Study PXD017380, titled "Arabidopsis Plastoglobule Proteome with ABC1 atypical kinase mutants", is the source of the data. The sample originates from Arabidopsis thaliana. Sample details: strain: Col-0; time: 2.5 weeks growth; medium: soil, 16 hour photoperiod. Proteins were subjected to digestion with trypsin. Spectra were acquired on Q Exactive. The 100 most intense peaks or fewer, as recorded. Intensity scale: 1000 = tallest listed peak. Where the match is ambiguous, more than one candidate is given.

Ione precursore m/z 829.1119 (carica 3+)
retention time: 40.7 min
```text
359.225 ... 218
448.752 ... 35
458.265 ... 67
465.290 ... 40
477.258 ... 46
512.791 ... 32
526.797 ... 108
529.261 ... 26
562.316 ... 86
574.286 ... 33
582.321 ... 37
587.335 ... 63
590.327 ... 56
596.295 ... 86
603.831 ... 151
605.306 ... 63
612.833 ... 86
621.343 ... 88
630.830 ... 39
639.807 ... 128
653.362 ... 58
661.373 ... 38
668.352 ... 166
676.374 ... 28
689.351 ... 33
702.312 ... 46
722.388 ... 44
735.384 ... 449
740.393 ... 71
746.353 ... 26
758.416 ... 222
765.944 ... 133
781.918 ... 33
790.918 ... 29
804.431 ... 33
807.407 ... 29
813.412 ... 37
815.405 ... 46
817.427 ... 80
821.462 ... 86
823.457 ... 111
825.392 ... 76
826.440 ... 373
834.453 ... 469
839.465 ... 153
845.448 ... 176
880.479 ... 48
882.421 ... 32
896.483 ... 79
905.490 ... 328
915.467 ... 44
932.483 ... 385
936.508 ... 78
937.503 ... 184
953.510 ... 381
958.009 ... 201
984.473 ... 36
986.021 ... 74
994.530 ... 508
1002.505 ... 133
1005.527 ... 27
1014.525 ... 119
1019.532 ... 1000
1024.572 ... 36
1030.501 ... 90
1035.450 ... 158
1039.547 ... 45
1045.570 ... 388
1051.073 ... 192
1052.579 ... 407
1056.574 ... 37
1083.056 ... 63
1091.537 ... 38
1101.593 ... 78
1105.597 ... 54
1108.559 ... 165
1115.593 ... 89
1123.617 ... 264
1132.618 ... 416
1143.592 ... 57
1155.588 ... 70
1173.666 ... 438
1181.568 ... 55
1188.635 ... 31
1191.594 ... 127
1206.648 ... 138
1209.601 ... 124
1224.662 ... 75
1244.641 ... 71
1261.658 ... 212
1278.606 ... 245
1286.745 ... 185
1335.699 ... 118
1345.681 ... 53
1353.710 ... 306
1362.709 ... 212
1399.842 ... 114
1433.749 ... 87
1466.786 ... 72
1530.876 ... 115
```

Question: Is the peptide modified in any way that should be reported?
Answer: None.

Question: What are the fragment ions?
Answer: 621.34 y5, 735.38 y6 +N, 834.45 y7 +V, 905.49 y8 +A, 1019.53 y9 +N, 1132.62 y10 +I, 1261.66 y11 +E, 1362.71 y12 +T, 1433.75 y13 +A, 653.36 b7, 740.39 b8 +S, 839.47 b9 +V, 896.48 b10 +G, 953.51 b11 +G, 1052.58 b12 +V, 1123.62 b13 +A, 1224.66 b14 +T, 1353.71 b15 +E, 1466.79 b16 +I, 817.43 y7-NH3, 1002.51 y9-NH3, 1115.59 y10-NH3, 1244.64 y11-NH3, 1345.68 y12-NH3, 722.39 b8-H2O, 821.46 b9-H2O, 1105.60 b13-H2O, 1206.65 b14-H2O, 1335.70 b15-H2O

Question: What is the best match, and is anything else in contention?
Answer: APLGSLNSVGGVATEINAVNYVSPR
Chance of being right: 90%
Other possibilities: PALGSLNSVGGVATEINAVNYVSPR (prob. 10%)
The peaks leave doubt about the order of one residue pair.

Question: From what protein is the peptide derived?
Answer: Photosystem II CP43 reaction center protein (psbC, P56778), residues 399 to 423.

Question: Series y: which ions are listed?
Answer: y5, y6, y7, y8, y9, y10, y11, y12 and y13.